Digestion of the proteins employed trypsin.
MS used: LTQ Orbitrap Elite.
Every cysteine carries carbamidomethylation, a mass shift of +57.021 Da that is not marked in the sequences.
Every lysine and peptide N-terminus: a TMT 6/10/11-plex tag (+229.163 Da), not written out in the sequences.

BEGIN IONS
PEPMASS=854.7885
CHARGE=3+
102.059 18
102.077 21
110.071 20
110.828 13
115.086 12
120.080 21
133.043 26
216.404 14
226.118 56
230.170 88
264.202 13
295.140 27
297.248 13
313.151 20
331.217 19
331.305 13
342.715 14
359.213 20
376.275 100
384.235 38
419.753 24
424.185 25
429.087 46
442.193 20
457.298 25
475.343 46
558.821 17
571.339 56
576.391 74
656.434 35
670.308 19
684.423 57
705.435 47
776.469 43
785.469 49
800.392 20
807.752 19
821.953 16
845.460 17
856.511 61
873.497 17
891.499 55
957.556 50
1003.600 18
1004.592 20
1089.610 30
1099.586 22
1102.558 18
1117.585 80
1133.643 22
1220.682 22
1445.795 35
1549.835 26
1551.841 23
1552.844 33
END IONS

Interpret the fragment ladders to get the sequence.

Precursor neutral mass is 2561.344 Da (m/z 854.7885, charge state 3+).

y ions: C-terminus first, starting mass water plus a proton (19.018):
y1 376.275: +357.257 = K(+229.16)
y2 475.343: +99.068 = V
y3 576.391: +101.048 = T
y4 705.435: +129.044 = E
y5 776.469: +71.034 = A
y6 891.499: +115.030 = D
y7 1004.592: +113.093 = L/I
From the last y ion to the intact peptide (MH+): 1557.76 = residues not identified by this step

Series: b; read from: N-terminus; start: a proton (1.007):
b(n) 457.298: +456.291 = a gap that may be A + R, or L/I + N, or Q + V, after taking off the terminal +229.16 (this step gives no order)
b(n) 571.339: +114.041 = N
b(n) 684.423: +113.084 = L/I
b(n) 785.469: +101.046 = T
b(n) 856.511: +71.042 = A
b(n) 957.556: +101.045 = T
b(n) 1117.585: +160.029 = C(+57.02)

Across the two ladders, b 1117.585 to the complement of y 1004.592: 441.18 = residues not identified by this step

Sequence with mass gaps: <gap 456.291>NLTATC<gap 441.18>LDAETVK. Mass does not tell L from I, so L stands for either.

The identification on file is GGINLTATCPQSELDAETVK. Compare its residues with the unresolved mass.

Gap 456.291 -> [+229.1629]-GGI (456.290)
Gap 441.18 -> PQSE (441.186)
Calculated mass 2561.341 Da; observed 2561.344 Da.

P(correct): 0.99
Interpreted peaks:
mz,ion
133.043,Imm-C(cam)
226.118,int(PQ)
230.170,cleaved tag
295.140,int(PQS-H2O)
313.151,int(PQS)
376.275,y1+
442.193,int(PQSE)
457.298,b3+
475.343,y2+
571.339,b4+
576.391,y3+
656.434,a5+
670.308,int(PQSELD)
684.423,b5+
705.435,y4+
776.469,y5+
785.469,b6+
856.511,b7+
873.497,y6-H2O+
891.499,y6+
957.556,b8+
1004.592,y7+
1099.586,b9-H2O+
1117.585,b9+